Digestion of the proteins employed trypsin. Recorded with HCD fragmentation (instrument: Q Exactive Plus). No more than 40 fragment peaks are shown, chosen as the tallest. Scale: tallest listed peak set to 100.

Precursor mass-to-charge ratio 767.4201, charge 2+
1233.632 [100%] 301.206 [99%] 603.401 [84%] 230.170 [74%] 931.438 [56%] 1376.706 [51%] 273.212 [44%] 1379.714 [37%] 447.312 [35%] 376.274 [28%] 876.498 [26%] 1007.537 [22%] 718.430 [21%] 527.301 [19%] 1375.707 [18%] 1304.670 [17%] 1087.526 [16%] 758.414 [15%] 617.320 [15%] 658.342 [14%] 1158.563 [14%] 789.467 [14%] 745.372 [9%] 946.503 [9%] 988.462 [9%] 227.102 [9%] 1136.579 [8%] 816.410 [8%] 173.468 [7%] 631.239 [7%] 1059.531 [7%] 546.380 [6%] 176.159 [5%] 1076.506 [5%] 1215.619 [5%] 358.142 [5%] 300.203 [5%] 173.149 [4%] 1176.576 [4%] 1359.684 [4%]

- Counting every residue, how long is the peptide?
  Number of residues: 11.

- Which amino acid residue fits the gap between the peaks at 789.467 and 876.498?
  It works out to 87.031, which fits serine (S) (residue mass 87.032).

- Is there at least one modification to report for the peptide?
  Yes, namely a TMT 6/10/11-plex tag on the N-terminus and a TMT 6/10/11-plex tag on K11.

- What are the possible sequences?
  (tmt)-APEMSADGVAK(tmt), probability 0.99

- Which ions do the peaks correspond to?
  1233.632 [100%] [y10] 301.206 [99%] [b1] 603.401 [84%] [y4] 230.170 [74%] [intact tag] 931.438 [56%] [b7] 1376.706 [51%] [?] 273.212 [44%] [a1] 1379.714 [37%] [?] 447.312 [35%] [y2] 376.274 [28%] [y1] 876.498 [26%] [y7] 1007.537 [22%] [y8] 718.430 [21%] [y5] 527.301 [19%] [b3] 1375.707 [18%] [?] 1304.670 [17%] [?] 1087.526 [16%] [b9] 758.414 [15%] [p-H2O++] 617.320 [15%] [y10++] 658.342 [14%] [b4] 1158.563 [14%] [b10] 789.467 [14%] [y6] 745.372 [9%] [b5] 946.503 [9%] [?] 988.462 [9%] [b8] 227.102 [9%] [internal PE] 1136.579 [8%] [y9] 816.410 [8%] [b6] 173.468 [7%] [?] 631.239 [7%] [internal PEMSAD] 1059.531 [7%] [a9] 546.380 [6%] [y3] 176.159 [5%] [?] 1076.506 [5%] [?] 1215.619 [5%] [y10-H2O] 358.142 [5%] [internal PEM] 300.203 [5%] [?] 173.149 [4%] [?] 1176.576 [4%] [?] 1359.684 [4%] [?]

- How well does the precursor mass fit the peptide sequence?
  With a calculated m/z of 767.4210, the error comes to -1.2 ppm.

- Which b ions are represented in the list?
  b1, b3, b4, b5, b6, b7, b8, b9 and b10.